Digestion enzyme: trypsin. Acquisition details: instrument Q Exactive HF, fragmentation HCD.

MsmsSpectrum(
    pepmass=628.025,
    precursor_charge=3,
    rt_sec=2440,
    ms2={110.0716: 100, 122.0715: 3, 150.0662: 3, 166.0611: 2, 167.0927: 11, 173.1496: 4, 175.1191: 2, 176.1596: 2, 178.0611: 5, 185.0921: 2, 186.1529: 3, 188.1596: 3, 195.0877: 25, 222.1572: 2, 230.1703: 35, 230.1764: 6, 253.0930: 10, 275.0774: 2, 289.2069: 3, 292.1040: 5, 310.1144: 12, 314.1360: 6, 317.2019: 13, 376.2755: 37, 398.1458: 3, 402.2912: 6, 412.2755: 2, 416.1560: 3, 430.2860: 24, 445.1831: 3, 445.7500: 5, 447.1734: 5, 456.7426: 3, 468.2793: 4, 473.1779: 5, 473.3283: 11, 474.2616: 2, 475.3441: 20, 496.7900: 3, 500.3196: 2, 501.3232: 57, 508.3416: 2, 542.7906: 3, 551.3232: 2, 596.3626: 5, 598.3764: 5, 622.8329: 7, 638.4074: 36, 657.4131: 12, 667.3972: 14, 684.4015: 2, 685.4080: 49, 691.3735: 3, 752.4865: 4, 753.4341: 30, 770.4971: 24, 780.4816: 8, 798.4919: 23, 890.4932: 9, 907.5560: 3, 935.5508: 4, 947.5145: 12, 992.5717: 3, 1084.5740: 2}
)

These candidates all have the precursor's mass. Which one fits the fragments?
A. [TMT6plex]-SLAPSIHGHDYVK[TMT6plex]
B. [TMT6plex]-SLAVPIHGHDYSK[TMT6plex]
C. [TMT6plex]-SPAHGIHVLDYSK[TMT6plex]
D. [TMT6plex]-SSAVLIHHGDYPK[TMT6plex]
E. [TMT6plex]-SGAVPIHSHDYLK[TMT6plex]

Chosen: A ([TMT6plex]-SLAPSIHGHDYVK[TMT6plex]). How many b and y ions does each candidate match? 22 for A, 5 for B, 2 for C, 3 for D and 2 for E.

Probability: 99%
Peak identities: 110.0716: imm. H, 167.0927: internal HG-CO, 185.0921: internal PS, 195.0877: internal HG, 230.1703: intact tag, 253.0930: internal HD, 289.2069: a1, 310.1144: internal GHD, 317.2019: b1, 376.2755: y1, 402.2912: a2, 412.2755: b2-H2O, 416.1560: internal HDY, 430.2860: b2, 445.7500: y5^2, 447.1734: internal HGHD, 468.2793: b7^2, 473.1779: internal GHDY, 473.3283: a3, 474.2616: y6^2, 475.3441: y2, 496.7900: b8^2, 501.3232: b3, 542.7906: y7^2, 598.3764: b4, 622.8329: b10^2, 638.4074: y3, 657.4131: a5, 667.3972: b5-H2O, 685.4080: b5, 691.3735: y10^2, 753.4341: y4, 770.4971: a6, 780.4816: b6-H2O, 798.4919: b6, 890.4932: y5, 907.5560: a7, 935.5508: b7, 947.5145: y6, 992.5717: b8, 1084.5740: y7